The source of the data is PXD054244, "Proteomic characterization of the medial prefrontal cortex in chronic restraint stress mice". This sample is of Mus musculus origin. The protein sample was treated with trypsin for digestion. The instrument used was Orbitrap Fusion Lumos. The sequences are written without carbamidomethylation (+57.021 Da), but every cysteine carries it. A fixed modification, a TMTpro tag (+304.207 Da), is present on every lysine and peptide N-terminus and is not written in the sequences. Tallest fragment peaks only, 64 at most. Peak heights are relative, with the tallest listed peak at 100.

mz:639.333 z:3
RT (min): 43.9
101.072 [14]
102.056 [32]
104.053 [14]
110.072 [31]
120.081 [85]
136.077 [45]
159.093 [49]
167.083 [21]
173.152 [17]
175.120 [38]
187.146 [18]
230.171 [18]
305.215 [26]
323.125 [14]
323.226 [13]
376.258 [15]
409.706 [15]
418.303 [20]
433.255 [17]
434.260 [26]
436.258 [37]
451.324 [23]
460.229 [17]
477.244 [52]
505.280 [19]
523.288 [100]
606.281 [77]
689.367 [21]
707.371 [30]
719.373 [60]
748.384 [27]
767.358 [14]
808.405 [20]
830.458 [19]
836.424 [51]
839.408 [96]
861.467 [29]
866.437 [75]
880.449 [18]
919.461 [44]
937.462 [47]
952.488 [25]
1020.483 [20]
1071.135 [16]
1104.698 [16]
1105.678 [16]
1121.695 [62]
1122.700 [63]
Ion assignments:
175.120,y1 +R
477.244,y4 +STN
606.281,y5 +E
719.373,y6 +L
866.437,y7 +F
436.258,b1 +M
523.288,b2 +S
707.371,b4 +PS
836.424,b5 +E
937.462,b6 +T
505.280,b2-18
689.367,b4-18
919.461,b6-18
102.056,imm. E
104.053,imm. M
120.081,imm. F
305.215,cleaved tag
Top candidate: MSPSETLFLESTNR - 99%
Monoisotopic mass: 1914.9682 Da | Share of listed intensity explained: 50% | From protein: Ras-related GTP-binding protein D (Rragd, Q7TT45) | Protein positions: 135-148 | Species: Mus musculus | Observed mass: 1914.977 Da